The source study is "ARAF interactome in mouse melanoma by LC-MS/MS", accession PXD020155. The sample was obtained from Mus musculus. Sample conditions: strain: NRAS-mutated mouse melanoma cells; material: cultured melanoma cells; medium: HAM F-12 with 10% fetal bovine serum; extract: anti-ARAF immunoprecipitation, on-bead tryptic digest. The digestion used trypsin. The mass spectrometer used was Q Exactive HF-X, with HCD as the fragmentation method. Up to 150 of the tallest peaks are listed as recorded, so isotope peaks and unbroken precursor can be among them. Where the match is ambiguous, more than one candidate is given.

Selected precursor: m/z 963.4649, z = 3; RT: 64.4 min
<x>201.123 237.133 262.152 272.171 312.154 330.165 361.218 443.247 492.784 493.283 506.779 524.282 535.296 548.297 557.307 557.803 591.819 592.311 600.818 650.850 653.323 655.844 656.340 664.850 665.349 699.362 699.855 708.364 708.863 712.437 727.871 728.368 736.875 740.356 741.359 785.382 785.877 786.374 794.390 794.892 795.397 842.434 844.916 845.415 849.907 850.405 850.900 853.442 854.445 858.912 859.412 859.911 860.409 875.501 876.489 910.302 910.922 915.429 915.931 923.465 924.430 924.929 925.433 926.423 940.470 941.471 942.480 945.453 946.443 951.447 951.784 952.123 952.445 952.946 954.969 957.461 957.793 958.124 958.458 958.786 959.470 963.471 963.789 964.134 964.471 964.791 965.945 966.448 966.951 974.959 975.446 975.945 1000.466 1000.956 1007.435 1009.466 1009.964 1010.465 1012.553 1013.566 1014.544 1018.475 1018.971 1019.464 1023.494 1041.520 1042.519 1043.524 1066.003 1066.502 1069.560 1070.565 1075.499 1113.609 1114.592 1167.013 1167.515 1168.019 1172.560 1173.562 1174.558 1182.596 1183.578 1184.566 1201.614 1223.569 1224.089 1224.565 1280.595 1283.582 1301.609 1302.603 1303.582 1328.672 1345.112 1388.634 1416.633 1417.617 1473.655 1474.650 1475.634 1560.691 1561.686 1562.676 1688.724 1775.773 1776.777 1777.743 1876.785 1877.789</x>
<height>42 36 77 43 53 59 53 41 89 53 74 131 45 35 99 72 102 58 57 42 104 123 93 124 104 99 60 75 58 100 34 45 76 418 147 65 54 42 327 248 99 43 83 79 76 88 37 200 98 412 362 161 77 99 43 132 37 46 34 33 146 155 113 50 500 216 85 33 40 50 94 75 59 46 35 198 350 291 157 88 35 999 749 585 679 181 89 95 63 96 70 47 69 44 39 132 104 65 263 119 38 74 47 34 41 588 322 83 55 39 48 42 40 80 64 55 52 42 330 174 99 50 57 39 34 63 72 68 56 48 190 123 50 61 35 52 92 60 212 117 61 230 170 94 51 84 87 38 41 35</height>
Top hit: LSELLRYHTSQSGDEMTSLSEYVSR, confident, 99%
Formula: C122H194N34O45S; Calculated monoisotopic mass: 2887.3658 Da; Error: +2.4 ppm; Intensity explained: 67%; Backbone bonds with an ion: 22 of 24; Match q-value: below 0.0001; Organism: Mus musculus; Observed mass: 2887.373 Da; Order not shown by the fragments: L1-S2, S24-R25
Identified fragments: b2 = 201.12; y2 = 262.15; b3-H2O = 312.15; b3 = 330.17; y3 = 361.22; b4 = 443.25; b8++ = 506.78; y4 = 524.28; b9-H2O++ = 548.30; b9++ = 557.31; b9++ isotope = 557.80; b10-H2O++ = 591.82; b10-NH3++ = 592.31; b10++ = 600.82; y5 = 653.32; b11-H2O++ = 655.84; b11-H2O++ isotope = 656.34; b11++ = 664.85; b11++ isotope = 665.35; b12-H2O++ = 699.36; b12-NH3++ = 699.86; b12++ = 708.36; b12++ isotope = 708.86; b6 = 712.44; b13-H2O++ = 727.87; b13-NH3++ = 728.37; b13++ = 736.88; y6 = 740.36; y6 isotope = 741.36; b14-H2O++ = 785.38; b14-H2O++ isotope = 785.88; b14-H2O++ 2nd isotope = 786.37; b14++ = 794.39; b14++ isotope = 794.89; b14++ 2nd isotope = 795.40; b15-H2O++ = 849.91; b15-NH3++ = 850.41; b15-NH3++ isotope = 850.90; y7 = 853.44; y7 isotope = 854.45; b15++ = 858.91; b15++ isotope = 859.41; b15++ 2nd isotope = 859.91; b15++ 3rd isotope = 860.41; b7 = 875.50; b16-H2O++ = 915.43; b16-H2O++ isotope = 915.93; b16++ = 924.43; b16++ isotope = 924.93; b16++ 2nd isotope = 925.43; y8 = 940.47; y8 isotope = 941.47; y8 2nd isotope = 942.48; precursor-H2O+++ = 957.46; precursor-H2O+++ isotope = 957.79; precursor-H2O+++ 2nd isotope = 958.12; precursor-H2O+++ 3rd isotope = 958.46; b17-H2O++ = 965.95; b17-H2O++ isotope = 966.45; b17-H2O++ 2nd isotope = 966.95; b17++ = 974.96; y18++ = 1007.44; b18-H2O++ = 1009.47; b18-H2O++ isotope = 1009.96; b18-H2O++ 2nd isotope = 1010.47; b8 = 1012.55; b18++ = 1018.48; b18++ isotope = 1018.97; b18++ 2nd isotope = 1019.46; y9-H2O = 1023.49; y9 = 1041.52; y9 isotope = 1042.52; y9 2nd isotope = 1043.52; b19-H2O++ = 1066.00; b19-H2O++ isotope = 1066.50; b9 = 1113.61; y20++ = 1167.01; y20++ isotope = 1167.52; y20++ 2nd isotope = 1168.02; y10 = 1172.56; y10 isotope = 1173.56; y10 2nd isotope = 1174.56; y21++ = 1223.57; y11-H2O = 1283.58; y11 = 1301.61; y11 isotope = 1302.60; b11 = 1328.67; y12 = 1416.63; y13 = 1473.66; y13 isotope = 1474.65; y14 = 1560.69; y14 isotope = 1561.69; y15 = 1688.72; y16 = 1775.77; y16 isotope = 1776.78